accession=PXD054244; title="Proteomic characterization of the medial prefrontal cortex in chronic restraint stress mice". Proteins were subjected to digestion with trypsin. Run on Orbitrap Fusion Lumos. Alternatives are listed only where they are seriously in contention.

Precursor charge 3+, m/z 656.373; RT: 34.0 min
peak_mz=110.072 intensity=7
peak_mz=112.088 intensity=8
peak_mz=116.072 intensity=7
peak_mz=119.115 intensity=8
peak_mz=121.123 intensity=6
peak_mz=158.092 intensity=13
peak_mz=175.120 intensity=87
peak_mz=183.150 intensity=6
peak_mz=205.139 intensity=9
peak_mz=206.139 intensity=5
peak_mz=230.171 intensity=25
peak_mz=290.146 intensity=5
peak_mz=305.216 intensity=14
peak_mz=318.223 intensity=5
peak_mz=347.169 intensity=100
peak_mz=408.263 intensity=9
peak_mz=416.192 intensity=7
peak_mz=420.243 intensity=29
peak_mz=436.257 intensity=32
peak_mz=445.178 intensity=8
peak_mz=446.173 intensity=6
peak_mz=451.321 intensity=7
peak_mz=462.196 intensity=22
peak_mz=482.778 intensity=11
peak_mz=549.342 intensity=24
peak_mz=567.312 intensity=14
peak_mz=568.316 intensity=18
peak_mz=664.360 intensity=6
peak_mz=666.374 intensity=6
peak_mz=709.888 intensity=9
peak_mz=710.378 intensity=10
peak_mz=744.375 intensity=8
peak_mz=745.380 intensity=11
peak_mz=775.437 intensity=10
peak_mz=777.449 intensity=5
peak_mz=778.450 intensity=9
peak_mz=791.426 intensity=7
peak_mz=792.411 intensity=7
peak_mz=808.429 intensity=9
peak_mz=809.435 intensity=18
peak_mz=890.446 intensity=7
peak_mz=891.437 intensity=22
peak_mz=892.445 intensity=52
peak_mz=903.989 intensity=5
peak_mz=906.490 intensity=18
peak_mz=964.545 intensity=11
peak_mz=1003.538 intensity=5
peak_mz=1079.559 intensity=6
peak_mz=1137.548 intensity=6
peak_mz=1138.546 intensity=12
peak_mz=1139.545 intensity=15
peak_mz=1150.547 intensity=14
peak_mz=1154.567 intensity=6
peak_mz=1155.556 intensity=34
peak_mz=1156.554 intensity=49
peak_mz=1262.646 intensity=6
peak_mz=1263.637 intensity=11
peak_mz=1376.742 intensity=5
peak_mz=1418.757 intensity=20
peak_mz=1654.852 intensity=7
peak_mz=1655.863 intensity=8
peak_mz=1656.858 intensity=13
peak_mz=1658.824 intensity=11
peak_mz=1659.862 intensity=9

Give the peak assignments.
y1 +R 175.120
y2 +D 290.146
y5 +QNK[TMTpro] 964.545
y5(2+) 482.778
y6 +D 1079.559
y9 +PEI 1418.757
y9(2+) 709.888
b1 +[TMTpro]-M 436.257
b2 +L 549.342
b4 +PE 775.437
b6 +ID 1003.538
y1-NH3 158.092
a1 408.263
imm R-NH3 112.088
cleaved tag 305.216

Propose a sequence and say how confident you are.
[TMTpro]-MLPEIDQNK[TMTpro]DR 0.99